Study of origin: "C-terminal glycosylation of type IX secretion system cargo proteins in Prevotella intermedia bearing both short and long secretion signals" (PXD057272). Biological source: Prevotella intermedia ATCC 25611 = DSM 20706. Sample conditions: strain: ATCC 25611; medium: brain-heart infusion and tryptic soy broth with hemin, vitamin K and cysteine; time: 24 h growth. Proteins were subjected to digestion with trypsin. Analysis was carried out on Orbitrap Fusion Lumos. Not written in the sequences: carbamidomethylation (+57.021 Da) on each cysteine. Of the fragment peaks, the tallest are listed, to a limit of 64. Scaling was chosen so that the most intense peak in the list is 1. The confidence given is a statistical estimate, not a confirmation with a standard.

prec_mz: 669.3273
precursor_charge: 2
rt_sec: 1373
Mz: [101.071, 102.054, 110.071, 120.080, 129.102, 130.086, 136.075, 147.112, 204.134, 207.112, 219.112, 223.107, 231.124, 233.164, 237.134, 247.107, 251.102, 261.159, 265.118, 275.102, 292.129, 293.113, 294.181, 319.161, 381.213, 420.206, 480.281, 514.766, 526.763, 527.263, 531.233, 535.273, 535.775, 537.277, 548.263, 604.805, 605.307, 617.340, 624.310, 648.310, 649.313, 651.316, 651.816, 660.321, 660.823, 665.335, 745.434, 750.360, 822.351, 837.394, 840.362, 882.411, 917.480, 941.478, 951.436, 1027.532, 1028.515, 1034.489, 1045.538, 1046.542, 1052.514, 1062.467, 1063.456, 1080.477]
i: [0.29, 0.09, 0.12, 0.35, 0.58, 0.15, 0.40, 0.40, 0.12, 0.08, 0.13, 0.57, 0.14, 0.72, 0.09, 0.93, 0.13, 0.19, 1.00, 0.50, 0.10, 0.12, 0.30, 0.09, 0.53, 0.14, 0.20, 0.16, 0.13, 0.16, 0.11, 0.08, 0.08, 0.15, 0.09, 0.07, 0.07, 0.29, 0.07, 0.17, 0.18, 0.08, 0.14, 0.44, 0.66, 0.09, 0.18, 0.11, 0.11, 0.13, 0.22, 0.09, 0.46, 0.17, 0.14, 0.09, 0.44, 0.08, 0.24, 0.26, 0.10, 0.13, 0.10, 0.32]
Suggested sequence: (+42.01)-SYQGDKHVSFK, 85%
PTMs: acetylation on the N-terminus
Precursor error: -0.8 ppm
Cleavages seen: 9 of 10
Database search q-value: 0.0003
Precursor neutral mass: 1336.640 Da
Order not shown by the fragments: G4-D5
Annotation: 101.071 imm(Q); 102.054 a1; 110.071 imm(H); 120.080 imm(F); 129.102 y1-H2O; 130.086 y1-NH3; 136.075 imm(Y); 147.112 y1; 237.134 internal HV; 265.118 a2; 275.102 b2-H2O; 292.129 internal YQ; 293.113 b2; 294.181 y2; 381.213 y3; 480.281 y4; 514.766 y9-NH3 2+; 604.805 y10 2+; 605.307 y10 2+ isotope; 617.340 y5; 660.321 precursor-H2O 2+; 660.823 precursor-H2O 2+ isotope; 745.434 y6; 840.362 b7-H2O; 917.480 y8; 1027.532 y9-H2O; 1028.515 y9-NH3; 1045.538 y9; 1046.542 y9 isotope